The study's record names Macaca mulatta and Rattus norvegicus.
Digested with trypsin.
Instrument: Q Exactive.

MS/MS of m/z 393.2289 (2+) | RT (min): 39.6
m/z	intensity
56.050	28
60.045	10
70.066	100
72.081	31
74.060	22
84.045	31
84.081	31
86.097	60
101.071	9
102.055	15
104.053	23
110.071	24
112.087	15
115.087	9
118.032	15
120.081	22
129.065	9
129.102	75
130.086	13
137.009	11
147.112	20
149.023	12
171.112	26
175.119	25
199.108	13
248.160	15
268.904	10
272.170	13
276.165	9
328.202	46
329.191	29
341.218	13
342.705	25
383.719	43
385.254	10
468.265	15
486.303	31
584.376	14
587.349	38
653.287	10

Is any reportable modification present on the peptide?
Modifications to report: none.

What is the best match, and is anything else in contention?
#1 TPTTLPR [99%]

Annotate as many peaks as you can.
{"70.066": "P immonium", "74.060": "a1", "86.097": "L/I immonium", "112.087": "R-NH3 immonium", "171.112": "a2", "175.119": "y1", "199.108": "b2", "272.170": "y2", "342.705": "y6²⁺", "385.254": "y3", "486.303": "y4", "587.349": "y5"}

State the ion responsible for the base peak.
You are looking at P immonium at m/z 70.066, which corresponds to the immonium ion of proline.

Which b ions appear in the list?
b2.

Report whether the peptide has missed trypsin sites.
Missed sites: 0.